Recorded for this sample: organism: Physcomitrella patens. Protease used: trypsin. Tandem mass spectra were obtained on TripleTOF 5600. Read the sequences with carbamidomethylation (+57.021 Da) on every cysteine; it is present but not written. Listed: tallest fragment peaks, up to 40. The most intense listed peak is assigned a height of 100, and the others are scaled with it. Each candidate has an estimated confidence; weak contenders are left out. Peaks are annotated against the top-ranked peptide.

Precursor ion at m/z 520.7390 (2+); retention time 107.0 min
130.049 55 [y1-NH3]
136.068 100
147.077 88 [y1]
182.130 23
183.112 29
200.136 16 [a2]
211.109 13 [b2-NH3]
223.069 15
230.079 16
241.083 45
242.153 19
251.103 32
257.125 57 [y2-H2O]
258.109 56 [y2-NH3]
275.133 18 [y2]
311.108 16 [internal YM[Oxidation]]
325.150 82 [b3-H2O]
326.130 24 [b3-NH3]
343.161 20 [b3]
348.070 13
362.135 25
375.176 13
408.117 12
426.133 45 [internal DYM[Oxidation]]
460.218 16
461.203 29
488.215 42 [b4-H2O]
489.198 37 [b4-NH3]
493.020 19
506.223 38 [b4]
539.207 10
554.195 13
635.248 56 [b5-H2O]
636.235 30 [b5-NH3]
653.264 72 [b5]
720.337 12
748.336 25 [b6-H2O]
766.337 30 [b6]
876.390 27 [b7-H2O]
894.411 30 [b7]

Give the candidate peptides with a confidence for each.
QVDYM[Oxidation]IQQ
How sure: 99%
Not ruled out: n/a